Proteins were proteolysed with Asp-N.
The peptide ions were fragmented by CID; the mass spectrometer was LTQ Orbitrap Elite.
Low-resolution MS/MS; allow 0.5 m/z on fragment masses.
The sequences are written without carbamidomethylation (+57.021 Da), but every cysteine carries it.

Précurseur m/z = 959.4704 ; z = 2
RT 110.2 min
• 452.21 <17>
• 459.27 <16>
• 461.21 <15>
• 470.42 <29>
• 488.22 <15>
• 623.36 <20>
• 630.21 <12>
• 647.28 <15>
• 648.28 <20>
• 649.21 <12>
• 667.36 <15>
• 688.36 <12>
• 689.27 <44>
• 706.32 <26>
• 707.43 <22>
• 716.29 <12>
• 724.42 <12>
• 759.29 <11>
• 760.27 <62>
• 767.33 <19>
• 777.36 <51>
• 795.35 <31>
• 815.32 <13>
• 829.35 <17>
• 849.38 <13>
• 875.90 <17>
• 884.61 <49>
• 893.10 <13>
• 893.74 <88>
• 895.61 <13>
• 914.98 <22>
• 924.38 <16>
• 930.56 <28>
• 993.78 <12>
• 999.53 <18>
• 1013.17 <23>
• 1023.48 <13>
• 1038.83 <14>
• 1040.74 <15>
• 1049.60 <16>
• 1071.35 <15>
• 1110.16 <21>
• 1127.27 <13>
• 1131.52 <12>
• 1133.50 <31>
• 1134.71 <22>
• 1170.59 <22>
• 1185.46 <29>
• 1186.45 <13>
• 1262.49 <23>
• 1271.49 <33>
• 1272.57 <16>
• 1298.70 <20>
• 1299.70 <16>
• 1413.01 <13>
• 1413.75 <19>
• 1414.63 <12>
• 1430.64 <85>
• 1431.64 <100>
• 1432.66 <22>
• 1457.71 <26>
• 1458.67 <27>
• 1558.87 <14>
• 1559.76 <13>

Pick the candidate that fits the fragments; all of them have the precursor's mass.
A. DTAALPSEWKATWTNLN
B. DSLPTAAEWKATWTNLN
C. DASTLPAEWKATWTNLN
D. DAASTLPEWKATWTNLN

Choice C (DASTLPAEWKATWTNLN). The counts of b and y ions that match are 10 for A, 10 for B, 13 for C and 9 for D.

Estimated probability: 0.99
Peak assignments: y4 at 461.21, b5 at 488.22, y5-NH3 at 630.21, y5 at 647.28, y11++ at 667.36, b8-H2O at 767.33, b16++ at 893.74, y9 at 1133.50, b11 at 1170.59, y10 at 1262.49, b12 at 1271.49, b12 isotope at 1272.57, y12 at 1430.64, b13 at 1457.71, b13 isotope at 1458.67, b14 at 1558.87, b14 isotope at 1559.76